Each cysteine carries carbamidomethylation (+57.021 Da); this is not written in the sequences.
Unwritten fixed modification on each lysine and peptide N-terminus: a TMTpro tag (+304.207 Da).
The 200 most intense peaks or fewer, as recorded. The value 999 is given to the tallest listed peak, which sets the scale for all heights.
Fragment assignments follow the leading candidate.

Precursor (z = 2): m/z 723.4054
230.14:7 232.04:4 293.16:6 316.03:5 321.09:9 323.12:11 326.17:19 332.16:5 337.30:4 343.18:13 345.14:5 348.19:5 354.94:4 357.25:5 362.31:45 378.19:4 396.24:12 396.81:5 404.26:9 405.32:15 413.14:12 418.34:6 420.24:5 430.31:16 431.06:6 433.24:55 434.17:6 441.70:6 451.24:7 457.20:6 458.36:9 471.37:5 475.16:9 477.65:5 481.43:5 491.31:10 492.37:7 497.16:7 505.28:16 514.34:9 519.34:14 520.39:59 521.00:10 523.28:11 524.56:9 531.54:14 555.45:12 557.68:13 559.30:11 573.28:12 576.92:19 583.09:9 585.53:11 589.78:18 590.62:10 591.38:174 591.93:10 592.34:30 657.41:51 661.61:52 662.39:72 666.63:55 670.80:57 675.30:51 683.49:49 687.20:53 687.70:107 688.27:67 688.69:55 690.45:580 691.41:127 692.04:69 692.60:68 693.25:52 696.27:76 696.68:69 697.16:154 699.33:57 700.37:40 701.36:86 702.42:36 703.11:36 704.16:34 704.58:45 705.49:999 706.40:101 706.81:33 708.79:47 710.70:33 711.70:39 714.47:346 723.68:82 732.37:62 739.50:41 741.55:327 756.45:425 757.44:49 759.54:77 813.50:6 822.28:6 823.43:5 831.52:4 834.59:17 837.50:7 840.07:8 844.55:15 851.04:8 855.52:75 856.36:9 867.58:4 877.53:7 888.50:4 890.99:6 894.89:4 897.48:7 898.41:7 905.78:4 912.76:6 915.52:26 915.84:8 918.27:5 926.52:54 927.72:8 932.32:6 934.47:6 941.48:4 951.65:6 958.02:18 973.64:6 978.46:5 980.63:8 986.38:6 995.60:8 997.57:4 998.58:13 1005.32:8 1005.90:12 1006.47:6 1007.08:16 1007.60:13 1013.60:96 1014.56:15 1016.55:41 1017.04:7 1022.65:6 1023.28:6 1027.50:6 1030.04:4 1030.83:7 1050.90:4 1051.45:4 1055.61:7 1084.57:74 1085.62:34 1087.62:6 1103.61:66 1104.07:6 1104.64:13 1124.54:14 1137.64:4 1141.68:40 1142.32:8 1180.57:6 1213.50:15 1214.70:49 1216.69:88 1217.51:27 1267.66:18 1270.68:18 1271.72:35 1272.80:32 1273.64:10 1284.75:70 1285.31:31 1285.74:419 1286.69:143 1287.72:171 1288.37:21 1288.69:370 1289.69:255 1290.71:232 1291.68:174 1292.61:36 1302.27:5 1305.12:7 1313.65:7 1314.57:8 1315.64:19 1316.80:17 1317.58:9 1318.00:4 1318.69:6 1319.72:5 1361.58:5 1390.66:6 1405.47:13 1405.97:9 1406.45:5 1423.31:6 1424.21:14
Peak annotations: y8+ at 756.45; y9+ at 855.52; y10+ at 926.52; y11+ at 1013.60; y12+ at 1084.57; b1+ at 362.31; b2+ at 433.24; b3+ at 520.39; b4+ at 591.38; b5+ at 690.45; b8+ at 915.52; b9+ at 1016.55; b10+ at 1103.61; b12+ at 1271.72; y8-NH3+ at 739.50; a5+ at 662.39; a6+ at 759.54; precursor-H2O++ at 714.47; b2+ isotope at 434.17; b5+ isotope at 691.41; y8+ isotope at 757.44; y9+ isotope at 856.36; y10+ isotope at 927.72; y11+ isotope at 1014.56; b12+ isotope at 1272.80
Interpretation: GASAVPGATSPAR (confidence 99%)
Modifications: only the fixed ones; Formula: C55[13C]7H105N17[15N]2O20; Theoretical neutral mass: 1444.7959 Da; Error: +0.3 ppm; Matched intensity: 29%; Bonds covered: 9 of 12; Precursor neutral mass: 1444.796 Da

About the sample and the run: Sampled organism(s): Streptomyces formicae. Sample details: material: whole-cell biomass; medium: SFM agar; time: 5 days growth. The digestion used trypsin. Fragmentation by CID; spectra measured on Orbitrap Eclipse. Fragment m/z values are accurate only to about 0.5.